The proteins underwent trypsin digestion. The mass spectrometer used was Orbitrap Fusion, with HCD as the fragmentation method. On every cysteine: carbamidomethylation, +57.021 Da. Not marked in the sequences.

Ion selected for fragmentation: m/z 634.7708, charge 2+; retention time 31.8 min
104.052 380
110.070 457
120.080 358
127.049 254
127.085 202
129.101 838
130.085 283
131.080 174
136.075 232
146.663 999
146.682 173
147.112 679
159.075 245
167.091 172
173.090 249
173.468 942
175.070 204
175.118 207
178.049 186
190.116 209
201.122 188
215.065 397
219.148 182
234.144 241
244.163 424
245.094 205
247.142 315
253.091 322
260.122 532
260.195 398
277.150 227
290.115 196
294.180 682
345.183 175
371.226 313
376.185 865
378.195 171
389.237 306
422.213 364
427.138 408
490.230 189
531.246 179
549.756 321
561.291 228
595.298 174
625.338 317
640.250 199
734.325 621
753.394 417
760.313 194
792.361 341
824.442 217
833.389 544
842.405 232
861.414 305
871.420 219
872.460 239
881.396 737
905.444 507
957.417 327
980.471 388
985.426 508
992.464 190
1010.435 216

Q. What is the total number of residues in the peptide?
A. 10 residues.

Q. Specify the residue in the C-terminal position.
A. K = lysine.

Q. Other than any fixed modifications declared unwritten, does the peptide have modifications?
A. Nope.

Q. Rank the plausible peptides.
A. CEHNVYGDFK
Probability correct: 98%
Other possibilities: none found

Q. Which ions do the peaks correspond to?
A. y1 = 147.11; y2 = 294.18; y7 = 842.41; y8++ = 490.23; b3 = 427.14; b5 = 640.25; y1-H2O = 129.10; y1-NH3 = 130.09; y2-NH3 = 277.15; immonium H = 110.07; immonium F = 120.08; immonium Y = 136.08

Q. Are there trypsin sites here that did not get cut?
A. None were missed.

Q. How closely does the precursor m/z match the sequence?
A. Computed m/z 634.7719, giving -1.7 ppm error.